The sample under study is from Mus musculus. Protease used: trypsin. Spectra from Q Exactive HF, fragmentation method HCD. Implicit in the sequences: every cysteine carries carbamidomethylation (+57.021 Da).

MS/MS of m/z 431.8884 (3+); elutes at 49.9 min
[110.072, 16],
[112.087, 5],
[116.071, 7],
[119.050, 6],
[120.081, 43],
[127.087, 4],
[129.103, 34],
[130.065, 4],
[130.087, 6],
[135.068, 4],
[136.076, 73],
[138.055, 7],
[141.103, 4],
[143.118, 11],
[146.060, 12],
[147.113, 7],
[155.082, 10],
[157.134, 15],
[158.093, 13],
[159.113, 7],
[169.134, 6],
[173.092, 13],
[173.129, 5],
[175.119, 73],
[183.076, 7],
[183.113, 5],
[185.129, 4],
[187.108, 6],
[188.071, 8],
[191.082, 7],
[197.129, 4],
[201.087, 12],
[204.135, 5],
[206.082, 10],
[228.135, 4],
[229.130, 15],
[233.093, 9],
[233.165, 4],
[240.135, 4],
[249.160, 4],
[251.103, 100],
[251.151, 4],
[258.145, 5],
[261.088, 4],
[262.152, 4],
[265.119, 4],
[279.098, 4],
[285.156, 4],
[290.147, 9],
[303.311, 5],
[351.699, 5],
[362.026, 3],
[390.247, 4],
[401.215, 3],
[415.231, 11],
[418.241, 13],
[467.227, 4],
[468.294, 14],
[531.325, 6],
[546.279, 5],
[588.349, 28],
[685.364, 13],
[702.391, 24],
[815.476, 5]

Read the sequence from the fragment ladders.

The precursor's neutral mass is 1292.643 Da, given m/z 431.8884 and charge 3+.

The y-ion series, read from the C-terminus, with a start of 19.018 (water plus a proton):
y1 175.119: +156.101 = R
y2 290.147: +115.028 = D
y3 418.241: +128.094 = K
y4 531.325: +113.084 = L/I
y5 588.349: +57.024 = G
y6 702.391: +114.042 = N
y7 815.476: +113.085 = L/I
The whole peptide (MH+) lies 478.17 above the last y ion, matching an open gap

Putting the steps together: <478.17>LNGLKDR. This is not a full sequence. Any L could be I.

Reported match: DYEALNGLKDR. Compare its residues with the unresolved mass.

DYEA accounts for the 478.17 gap (calc. 478.170).
Calculated mass 1292.636 Da; observed 1292.643 Da.

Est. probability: 99%
Fragment assignments: 251.103: a2, 136.076: immonium Y, 175.119: y1, 588.349: y5, 702.391: y6, 157.134: int AL-CO, 418.241: y3, 158.093: y1-NH3, 173.092: int EA-CO, 685.364: y6-NH3, 201.087: int EA, 290.147: y2, 183.076: int EA-H2O, 531.325: y4, 351.699: y6^2+, 112.087: immonium R-NH3, 815.476: y7, 185.129: int AL, 279.098: b2, 285.156: int LNG, 228.135: int LN, 261.088: b2-H2O, 401.215: y3-NH3